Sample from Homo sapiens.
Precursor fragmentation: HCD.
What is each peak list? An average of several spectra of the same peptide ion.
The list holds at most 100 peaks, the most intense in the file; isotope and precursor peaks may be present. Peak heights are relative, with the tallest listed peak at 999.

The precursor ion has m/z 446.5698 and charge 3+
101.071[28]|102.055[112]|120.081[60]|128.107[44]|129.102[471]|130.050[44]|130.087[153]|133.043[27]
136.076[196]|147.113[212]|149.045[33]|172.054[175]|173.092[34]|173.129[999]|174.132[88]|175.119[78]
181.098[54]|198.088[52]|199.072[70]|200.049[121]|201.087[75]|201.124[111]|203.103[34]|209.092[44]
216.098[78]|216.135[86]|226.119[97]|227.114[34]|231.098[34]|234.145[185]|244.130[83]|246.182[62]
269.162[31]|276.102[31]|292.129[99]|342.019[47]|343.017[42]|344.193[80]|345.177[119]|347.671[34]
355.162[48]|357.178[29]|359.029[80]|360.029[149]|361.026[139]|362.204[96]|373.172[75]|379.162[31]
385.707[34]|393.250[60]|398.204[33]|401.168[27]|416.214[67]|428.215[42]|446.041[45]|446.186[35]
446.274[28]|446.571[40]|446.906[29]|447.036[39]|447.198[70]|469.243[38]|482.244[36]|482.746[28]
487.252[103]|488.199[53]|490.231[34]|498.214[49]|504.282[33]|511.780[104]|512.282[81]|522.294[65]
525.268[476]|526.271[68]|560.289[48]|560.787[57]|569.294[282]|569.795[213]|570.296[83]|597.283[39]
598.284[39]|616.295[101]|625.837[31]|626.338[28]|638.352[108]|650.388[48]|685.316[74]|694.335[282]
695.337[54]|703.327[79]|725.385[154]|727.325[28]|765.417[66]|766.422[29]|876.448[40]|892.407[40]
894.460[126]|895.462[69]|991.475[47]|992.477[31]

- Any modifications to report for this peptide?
  No modification to report.

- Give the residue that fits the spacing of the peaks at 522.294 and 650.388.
  Gap of 128.094 observed, consistent with residue mass 128.095 for lysine (K).

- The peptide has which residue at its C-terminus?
  K (lysine).

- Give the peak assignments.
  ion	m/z
immonium E	102.055
immonium F	120.081
y1-H2O	129.102
y1-NH3	130.087
y1	147.113
a2	173.129
a2 13C	174.132
b2	201.124
y2	246.182
internal DKE-H2O	355.162
internal DKE	373.172
y3	393.250
p^3	446.571
p^3 13C	446.906
internal DKED	488.199
y4-H2O	504.282
y8^2	511.780
y8^2 13C	512.282
y4	522.294
y9-H2O^2	560.289
y9-H2O^2 13C	560.787
y9^2	569.294
y9^2 13C	569.795
y9^2 13C2	570.296
y10^2	625.837
y10^2 13C	626.338
y5	650.388
y6	765.417
y6 13C	766.422
y7-H2O	876.448
y7	894.460
y7 13C	895.462

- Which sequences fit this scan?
  SIDKEDKEFVK - 99%

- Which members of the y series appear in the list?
  y1, y2, y3, y4, y5, y6, y7, y8, y9 and y10.

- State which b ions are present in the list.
  b2.

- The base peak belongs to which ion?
  Ion: a2. m/z: 173.129. Corresponds to the first 2 residues (SI), charge 1+, minus CO.

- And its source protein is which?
  Ferroxidase HEPHL1 (HEPHL1, Q6MZM0), residues 607 to 617.